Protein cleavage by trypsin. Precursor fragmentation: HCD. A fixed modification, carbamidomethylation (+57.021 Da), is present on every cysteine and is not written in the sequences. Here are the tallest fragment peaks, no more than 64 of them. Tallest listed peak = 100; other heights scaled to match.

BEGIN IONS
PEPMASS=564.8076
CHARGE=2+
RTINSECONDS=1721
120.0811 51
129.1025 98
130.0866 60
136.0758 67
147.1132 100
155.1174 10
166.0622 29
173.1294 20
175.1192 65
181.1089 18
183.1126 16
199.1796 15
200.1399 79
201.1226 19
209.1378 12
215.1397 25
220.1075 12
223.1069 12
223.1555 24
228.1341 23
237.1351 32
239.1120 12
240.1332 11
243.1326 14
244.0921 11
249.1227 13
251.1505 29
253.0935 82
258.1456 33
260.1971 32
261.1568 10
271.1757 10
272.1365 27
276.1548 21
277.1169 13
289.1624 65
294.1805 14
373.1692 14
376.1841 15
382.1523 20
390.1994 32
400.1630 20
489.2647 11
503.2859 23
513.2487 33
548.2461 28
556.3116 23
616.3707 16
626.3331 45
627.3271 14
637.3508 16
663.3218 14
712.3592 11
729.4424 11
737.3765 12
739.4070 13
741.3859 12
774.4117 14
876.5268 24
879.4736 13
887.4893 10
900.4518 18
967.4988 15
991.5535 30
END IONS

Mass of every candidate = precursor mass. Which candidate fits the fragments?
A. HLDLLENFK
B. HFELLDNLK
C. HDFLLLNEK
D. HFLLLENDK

The answer is C.

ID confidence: 0.99
Fragment matches:
- F immonium, 120.08
- y1-H2O, 129.10
- y1-NH3, 130.09
- y1, 147.11
- b2, 253.09
- y2-H2O, 258.15
- y2, 276.15
- y3-NH3, 373.17
- b3-H2O, 382.15
- y3, 390.20
- b3, 400.16
- y4, 503.29
- b4, 513.25
- y5, 616.37
- b5, 626.33
- y6, 729.44
- b6, 739.41
- y7, 876.53
- y8, 991.55